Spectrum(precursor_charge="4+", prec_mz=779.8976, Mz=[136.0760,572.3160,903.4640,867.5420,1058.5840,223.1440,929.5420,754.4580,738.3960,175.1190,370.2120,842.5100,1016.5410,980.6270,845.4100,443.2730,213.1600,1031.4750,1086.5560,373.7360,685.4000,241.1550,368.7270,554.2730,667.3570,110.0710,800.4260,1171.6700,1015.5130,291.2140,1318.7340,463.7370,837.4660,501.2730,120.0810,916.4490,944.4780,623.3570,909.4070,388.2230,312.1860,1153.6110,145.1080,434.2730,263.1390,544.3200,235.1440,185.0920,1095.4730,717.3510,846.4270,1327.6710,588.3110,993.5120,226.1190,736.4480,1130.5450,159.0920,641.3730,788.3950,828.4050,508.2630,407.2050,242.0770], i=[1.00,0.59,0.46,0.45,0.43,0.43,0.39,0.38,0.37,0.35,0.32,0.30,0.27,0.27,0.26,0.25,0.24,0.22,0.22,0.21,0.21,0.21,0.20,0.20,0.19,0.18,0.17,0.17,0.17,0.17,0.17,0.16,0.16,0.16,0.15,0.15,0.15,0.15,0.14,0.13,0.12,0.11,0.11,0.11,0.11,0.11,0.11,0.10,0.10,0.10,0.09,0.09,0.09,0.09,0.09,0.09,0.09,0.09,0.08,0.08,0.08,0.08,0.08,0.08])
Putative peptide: [iTRAQ4plex]-ELGGAIDSGAAYVLEQASSHIGNSTQAAVR
How sure: 0.99
Next best: none
Modified residues: an iTRAQ 4-plex tag on the N-terminus; Molecular formula: C129[13C]3H214N39[15N]O47; Monoisotopic mass: 3115.5656 Da; Error: -1.4 ppm; From protein: Atlastin-3 (Atl3, Q91YH5); Observed mass: 3115.561 Da
Labelled peaks:
m/z 110.0710: Imm-H
m/z 136.0760: Imm-Y
m/z 145.1080: tag ion
m/z 175.1190: y1
m/z 501.2730: b4
m/z 544.3200: y5
m/z 572.3160: b5
m/z 685.4000: b6
m/z 800.4260: b7
m/z 828.4050: y16 2+
m/z 903.4640: y9
m/z 944.4780: b9
m/z 1015.5130: b10
m/z 1016.5410: y10
m/z 1086.5560: b11
m/z 1153.6110: y11
m/z 1327.6710: y13

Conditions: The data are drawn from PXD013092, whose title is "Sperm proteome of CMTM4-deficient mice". Derived from Mus musculus. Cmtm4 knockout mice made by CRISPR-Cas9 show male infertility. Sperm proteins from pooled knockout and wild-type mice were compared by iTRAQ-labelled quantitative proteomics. Proteins were proteolysed with trypsin. MS used: Q Exactive.